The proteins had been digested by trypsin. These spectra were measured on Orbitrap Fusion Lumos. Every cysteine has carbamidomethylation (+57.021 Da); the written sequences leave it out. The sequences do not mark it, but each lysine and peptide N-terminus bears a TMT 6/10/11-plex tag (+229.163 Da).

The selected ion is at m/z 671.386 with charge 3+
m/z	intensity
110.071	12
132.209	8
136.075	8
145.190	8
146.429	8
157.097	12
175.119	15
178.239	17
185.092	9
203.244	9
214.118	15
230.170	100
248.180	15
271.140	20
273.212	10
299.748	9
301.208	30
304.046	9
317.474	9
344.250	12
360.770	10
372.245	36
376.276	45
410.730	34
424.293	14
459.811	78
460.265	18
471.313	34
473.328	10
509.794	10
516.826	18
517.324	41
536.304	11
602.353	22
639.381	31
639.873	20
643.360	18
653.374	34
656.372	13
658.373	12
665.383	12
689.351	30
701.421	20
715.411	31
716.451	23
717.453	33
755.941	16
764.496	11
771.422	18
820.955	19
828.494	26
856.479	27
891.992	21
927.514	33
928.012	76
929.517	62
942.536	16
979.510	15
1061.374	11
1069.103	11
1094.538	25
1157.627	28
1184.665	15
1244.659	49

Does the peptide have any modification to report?
No modification to report.

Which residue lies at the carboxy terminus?
The residue is lysine (K).

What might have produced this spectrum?
AAVMVYDDANKK
Match confidence: 99%
Other contenders: none close

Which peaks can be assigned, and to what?
136.075 -> Y immonium | 230.170 -> cleaved tag | 273.212 -> a1 | 301.208 -> b1 | 344.250 -> a2 | 372.245 -> b2 | 376.276 -> y1 | 424.293 -> y3^2 | 459.811 -> y4^2 | 471.313 -> b3 | 517.324 -> y5^2 | 602.353 -> b4 | 656.372 -> y7^2 | 658.373 -> int(DANK) | 665.383 -> precursor-H2O^3 | 701.421 -> b5 | 771.422 -> y9^2 | 820.955 -> y10^2 | 856.479 -> y11^2 | 979.510 -> b7 | 1094.538 -> b8

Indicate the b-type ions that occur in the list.
b1, b2, b3, b4, b5, b7 and b8.